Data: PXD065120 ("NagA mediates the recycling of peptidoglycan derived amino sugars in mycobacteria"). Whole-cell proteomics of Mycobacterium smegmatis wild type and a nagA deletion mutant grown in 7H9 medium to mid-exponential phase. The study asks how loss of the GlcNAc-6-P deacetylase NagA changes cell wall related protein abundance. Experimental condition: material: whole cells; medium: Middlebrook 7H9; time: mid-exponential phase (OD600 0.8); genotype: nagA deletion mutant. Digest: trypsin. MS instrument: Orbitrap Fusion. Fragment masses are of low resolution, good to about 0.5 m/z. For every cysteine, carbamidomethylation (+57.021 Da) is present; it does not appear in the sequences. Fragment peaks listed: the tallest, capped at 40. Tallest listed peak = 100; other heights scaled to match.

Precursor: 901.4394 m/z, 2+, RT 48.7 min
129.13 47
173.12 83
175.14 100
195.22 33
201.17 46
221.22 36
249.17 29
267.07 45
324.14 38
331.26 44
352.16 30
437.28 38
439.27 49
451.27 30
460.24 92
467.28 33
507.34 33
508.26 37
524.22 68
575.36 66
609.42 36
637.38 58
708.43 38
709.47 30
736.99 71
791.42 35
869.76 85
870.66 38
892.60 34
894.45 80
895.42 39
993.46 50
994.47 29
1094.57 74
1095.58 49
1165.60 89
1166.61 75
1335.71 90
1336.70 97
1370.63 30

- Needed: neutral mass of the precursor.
  M = (m/z − 1.00728) × 2 = 1800.864 Da.

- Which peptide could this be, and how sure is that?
  TVEHGLATVGFDDEGVR
Probability: 99%
Other possibilities: n/a

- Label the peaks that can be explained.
  y1: 175.14
y4: 460.24
y13: 1335.71
y11: 1165.60
a2: 173.12
y8: 894.45
y11 13C: 1166.61
y10: 1094.57
y14++: 736.99
b5: 524.22
y5: 575.36
b6: 637.38
y9: 993.46
y10 13C: 1095.58
b2: 201.17
y3: 331.26
y8 13C: 895.42
b7: 708.43
a6: 609.42
b8-H2O: 791.42
parent-H2O++: 892.60
b4: 467.28
y9 13C: 994.47